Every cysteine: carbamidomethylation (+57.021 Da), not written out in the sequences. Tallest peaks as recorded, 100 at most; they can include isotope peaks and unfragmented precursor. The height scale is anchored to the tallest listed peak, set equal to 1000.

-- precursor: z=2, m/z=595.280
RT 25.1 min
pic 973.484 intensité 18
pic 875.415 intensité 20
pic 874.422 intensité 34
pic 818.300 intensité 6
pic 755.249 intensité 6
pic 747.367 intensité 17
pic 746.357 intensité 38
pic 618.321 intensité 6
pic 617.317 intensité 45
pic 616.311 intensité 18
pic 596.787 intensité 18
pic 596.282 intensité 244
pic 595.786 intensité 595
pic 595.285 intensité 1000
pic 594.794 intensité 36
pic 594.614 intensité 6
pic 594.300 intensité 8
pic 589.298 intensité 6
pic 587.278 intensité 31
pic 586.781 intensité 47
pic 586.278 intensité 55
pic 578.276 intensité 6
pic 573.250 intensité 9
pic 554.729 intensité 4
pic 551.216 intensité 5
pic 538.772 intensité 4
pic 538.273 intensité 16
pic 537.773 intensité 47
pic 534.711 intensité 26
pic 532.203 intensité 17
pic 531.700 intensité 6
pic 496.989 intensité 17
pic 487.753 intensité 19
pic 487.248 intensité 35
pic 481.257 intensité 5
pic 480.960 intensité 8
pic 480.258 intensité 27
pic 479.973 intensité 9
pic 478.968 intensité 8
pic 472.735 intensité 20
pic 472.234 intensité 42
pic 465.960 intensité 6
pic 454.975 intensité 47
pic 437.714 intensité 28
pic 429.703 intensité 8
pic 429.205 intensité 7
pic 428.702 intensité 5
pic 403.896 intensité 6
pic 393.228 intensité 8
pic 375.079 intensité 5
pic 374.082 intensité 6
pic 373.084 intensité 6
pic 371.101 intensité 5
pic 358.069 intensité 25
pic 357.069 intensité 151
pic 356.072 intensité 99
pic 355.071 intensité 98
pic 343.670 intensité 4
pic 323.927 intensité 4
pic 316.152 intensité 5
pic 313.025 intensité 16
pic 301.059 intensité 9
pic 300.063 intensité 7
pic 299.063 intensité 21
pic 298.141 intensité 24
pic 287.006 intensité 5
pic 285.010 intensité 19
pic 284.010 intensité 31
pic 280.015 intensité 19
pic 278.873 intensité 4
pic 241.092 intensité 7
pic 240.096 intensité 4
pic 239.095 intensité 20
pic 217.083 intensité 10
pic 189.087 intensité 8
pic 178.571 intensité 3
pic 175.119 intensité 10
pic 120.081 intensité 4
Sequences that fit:
1. N[Deamidated]TVQEHSAFR (very likely)
Modifications: deamidation on N1; Chemical formula: C50H76N16O18; Bond coverage: 8 of 9; Source protein: Glutamate receptor 3 (GRIA3, P42263); Residues: 43-52; Taxon: Homo sapiens; Residues whose order the peaks leave open: A8-F9
Explained peaks: 120.081 = imm. F; 175.119 = y1; 189.087 = a2; 217.083 = b2; 298.141 = b3-H2O; 316.152 = b3; 393.228 = y3; 428.702 = y7-H2O++; 429.205 = y7-NH3++; 429.703 = y7-NH3++ isotope; 437.714 = y7++; 480.258 = y4; 481.257 = y4 isotope; 487.248 = y8++; 487.753 = y8++ isotope; 537.773 = y9++; 538.273 = y9++ isotope; 538.772 = y9++ 2nd isotope; 573.250 = b5; 586.278 = p-H2O++; 586.781 = p-H2O++ isotope; 587.278 = p-H2O++ 2nd isotope; 595.285 = p++; 595.786 = p++ isotope; 596.282 = p++ 2nd isotope; 596.787 = p++ 3rd isotope; 617.317 = y5; 618.321 = y5 isotope; 746.357 = y6; 874.422 = y7; 973.484 = y8

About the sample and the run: Sample source (organism): Homo sapiens. The proteins underwent trypsin digestion. Fragmented by HCD.